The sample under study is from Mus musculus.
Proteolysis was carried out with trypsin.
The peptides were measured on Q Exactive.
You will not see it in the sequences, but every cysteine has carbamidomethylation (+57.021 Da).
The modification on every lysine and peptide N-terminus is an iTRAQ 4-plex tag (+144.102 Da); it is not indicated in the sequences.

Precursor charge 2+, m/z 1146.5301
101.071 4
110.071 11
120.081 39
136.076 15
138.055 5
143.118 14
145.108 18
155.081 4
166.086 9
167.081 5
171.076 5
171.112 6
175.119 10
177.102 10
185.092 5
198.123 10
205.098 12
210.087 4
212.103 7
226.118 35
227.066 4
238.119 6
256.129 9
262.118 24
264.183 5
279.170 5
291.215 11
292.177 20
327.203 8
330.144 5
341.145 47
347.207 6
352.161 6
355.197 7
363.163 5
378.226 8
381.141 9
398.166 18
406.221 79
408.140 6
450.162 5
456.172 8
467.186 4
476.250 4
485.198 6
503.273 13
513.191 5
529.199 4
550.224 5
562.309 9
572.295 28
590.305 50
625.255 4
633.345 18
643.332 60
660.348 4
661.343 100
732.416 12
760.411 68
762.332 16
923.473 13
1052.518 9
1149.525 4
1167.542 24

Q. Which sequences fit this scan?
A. {"FNPSAVYEDPQDGSTGFGLF": "almost certain, 99%"}

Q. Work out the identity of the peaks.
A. 661.343 is b5; 406.221 is b2; 760.411 is b6; 643.332 is b5-H2O; 590.305 is b4; 341.145 is int(DPQ); 120.081 is imm(F); 226.118 is int(PQ); 572.295 is b4-H2O; 1167.542 is b9; 262.118 is int(GFG); 292.177 is b1; 633.345 is a5; 398.166 is int(PQDG); 145.108 is tag ion; 136.076 is imm(Y); 143.118 is int(AV-CO); 503.273 is b3; 923.473 is b7; 205.098 is int(GF); 732.416 is a6; 198.123 is int(PQ-CO); 177.102 is int(GF-CO); 166.086 is y1; 256.129 is int(PSA); 1052.518 is b8; 562.309 is a4; 378.226 is a2; 456.172 is int(DPQD); 212.103 is int(NP); 355.197 is int(PSAV); 171.112 is int(AV); 238.119 is int(PSA-H2O); 485.198 is int(PQDGS); 408.140 is int(YED); 167.081 is int(PS-H2O); 279.170 is y2; 264.183 is a1; 185.092 is int(PS); 363.163 is int(TGFG); 101.071 is imm(Q); 1149.525 is b9-H2O

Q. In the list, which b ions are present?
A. b1, b2, b3, b4, b5, b6, b7, b8 and b9.